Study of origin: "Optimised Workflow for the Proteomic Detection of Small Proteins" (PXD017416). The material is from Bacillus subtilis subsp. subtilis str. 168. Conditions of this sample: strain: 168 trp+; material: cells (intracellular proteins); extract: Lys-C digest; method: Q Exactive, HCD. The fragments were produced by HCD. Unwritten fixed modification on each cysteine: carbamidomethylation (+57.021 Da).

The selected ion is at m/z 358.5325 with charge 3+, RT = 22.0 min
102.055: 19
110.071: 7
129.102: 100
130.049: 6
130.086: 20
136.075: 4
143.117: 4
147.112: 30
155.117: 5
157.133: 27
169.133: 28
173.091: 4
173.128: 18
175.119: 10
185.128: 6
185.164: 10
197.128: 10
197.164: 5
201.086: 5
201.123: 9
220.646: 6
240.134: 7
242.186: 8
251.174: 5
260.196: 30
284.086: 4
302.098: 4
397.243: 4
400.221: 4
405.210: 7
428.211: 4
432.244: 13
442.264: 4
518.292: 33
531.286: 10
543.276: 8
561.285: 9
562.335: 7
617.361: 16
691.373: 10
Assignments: 147.112 [y1 +K] | 260.196 [y2 +L] | 432.244 [y4 +GD] | 561.285 [y5 +E] | 242.186 [b2 +LK] | 442.264 [b4 +EA] | 129.102 [y1-H2O] | 130.086 [y1-NH3] | 543.276 [y5-H2O] | 284.086 [int EGD-H2O] | 302.098 [int EGD] | 400.221 [int KEAA] | 102.055 [Imm-E]
Peptide matches:
1. LKEAAEGDLK, 0.99
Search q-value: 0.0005
Cleavage: one end was not made by the enzyme